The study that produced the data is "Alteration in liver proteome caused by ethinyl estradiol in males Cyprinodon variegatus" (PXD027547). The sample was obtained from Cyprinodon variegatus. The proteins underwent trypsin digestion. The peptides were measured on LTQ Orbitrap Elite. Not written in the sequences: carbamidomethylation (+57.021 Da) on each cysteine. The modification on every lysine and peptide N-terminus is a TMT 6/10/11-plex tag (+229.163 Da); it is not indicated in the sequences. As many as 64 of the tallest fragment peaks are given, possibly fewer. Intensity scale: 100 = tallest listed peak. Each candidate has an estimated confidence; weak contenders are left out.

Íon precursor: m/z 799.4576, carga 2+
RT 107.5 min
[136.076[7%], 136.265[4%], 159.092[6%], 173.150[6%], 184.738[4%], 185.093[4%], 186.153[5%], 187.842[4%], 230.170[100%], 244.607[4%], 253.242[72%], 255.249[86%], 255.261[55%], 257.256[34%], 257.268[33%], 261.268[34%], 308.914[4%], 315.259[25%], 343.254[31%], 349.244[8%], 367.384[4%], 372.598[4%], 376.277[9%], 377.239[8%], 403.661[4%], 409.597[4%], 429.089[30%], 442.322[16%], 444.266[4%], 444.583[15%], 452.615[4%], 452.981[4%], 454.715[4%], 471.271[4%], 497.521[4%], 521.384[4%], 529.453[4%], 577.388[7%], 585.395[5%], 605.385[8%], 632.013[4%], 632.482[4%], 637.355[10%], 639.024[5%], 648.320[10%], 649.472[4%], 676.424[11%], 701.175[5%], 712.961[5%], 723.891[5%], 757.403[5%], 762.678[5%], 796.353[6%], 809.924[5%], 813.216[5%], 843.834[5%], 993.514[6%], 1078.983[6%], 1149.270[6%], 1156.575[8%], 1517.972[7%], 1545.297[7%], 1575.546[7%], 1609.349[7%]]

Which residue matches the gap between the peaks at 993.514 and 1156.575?
Gap of 163.061 observed, consistent with residue mass 163.063 for tyrosine (Y).

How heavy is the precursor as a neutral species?
1596.901 Da, calculated as (m/z − 1.00728) × 2.

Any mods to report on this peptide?
No modification to report.

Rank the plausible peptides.
1) IVYAAVDCTK (very high, 98%)

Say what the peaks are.
376.277 [y1]; 637.355 [y3]; 993.514 [y7]; 1156.575 [y8]; 343.254 [b1]; 442.322 [b2]; 605.385 [b3]; 676.424 [b4]; 315.259 [a1]; 577.388 [a3]; 136.076 [immonium Y]; 230.170 [tag ion]

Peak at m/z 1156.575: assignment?
The ion at m/z 1156.575 is y8, corresponding to the last 8 residues (YAAVDCTK), charge 1+.

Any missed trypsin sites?
None.